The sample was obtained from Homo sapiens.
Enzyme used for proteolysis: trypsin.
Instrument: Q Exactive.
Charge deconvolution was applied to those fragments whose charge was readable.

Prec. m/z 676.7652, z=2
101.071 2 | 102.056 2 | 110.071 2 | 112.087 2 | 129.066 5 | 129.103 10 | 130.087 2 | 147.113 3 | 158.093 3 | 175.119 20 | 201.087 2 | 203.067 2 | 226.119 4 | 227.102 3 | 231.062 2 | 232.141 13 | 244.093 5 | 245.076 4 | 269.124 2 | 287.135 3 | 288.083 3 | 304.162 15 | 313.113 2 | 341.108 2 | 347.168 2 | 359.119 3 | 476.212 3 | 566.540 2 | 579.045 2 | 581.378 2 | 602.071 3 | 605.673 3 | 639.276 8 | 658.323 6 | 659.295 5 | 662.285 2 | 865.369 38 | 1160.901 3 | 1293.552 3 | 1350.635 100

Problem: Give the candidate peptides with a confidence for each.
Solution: AGDDEPEYEDGR
Assignment confidence: 0.99
Runners-up: none found

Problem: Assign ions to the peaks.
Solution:
ion	m/z
y7+	865.369
y1+	175.119
y2+	232.141
y5+	639.276
b3+	244.093
b2+	129.066
y4+	476.212
b4+	359.119
int GDD	288.083
y1-NH3+	158.093
a2+	101.071
imm(E)	102.056
y3+	347.168
b4-H2O+	341.108
imm(R-NH3)	112.087

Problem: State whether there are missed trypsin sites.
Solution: None were missed.